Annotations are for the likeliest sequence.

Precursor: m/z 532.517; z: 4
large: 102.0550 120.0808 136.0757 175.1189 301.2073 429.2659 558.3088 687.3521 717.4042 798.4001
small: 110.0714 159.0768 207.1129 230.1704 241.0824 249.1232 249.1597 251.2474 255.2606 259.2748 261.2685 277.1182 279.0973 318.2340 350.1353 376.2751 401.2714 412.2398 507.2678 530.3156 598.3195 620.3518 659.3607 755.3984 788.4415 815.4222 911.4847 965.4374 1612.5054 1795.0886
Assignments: 175.1189: y1, 815.4222: y6, 301.2073: b1, 429.2659: b2, 558.3088: b3, 687.3521: b4, 965.4374: b6, 598.3195: y4-NH3, 798.4001: y6-NH3, 911.4847: y7-NH3, 412.2398: b2-NH3, 401.2714: a2, 530.3156: a3, 659.3607: a4, 279.0973: YD internal, 350.1353: YDA internal, 102.0550: imm. E, 110.0714: imm. H, 120.0808: imm. F, 136.0757: imm. Y, 230.1704: intact tag
Peptide matches:
1. (+229.16)-AQEEYDAYIAEHFRR - almost certain
Mods: a TMT 6/10/11-plex tag on the N-terminus
Chemical formula: C92[13C]4H140N25[15N]O29
Theoretical neutral mass: 2126.0384 Da
Share of listed intensity explained: 72%
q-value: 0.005
Protein: Enkurin (Enkurin, N0E3X2)
Position in protein: 170-184
Taxon: Mytilus galloprovincialis
Stretches of unproven order: Y5-D6, A7-I9, A10-R14

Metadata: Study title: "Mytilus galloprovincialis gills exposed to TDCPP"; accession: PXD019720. The origin of the sample is Mytilus galloprovincialis. Recorded for this sample: run type: fraction series; material: gills; mixed conditions: control, solvent control (acetone) and TDCPP 10 µg/L at 7 and 28 days; extract: high pH reversed-phase peptide fraction; fraction: fraction 3. Proteolysis: trypsin. The experiment used LTQ Orbitrap Elite as its mass spectrometer.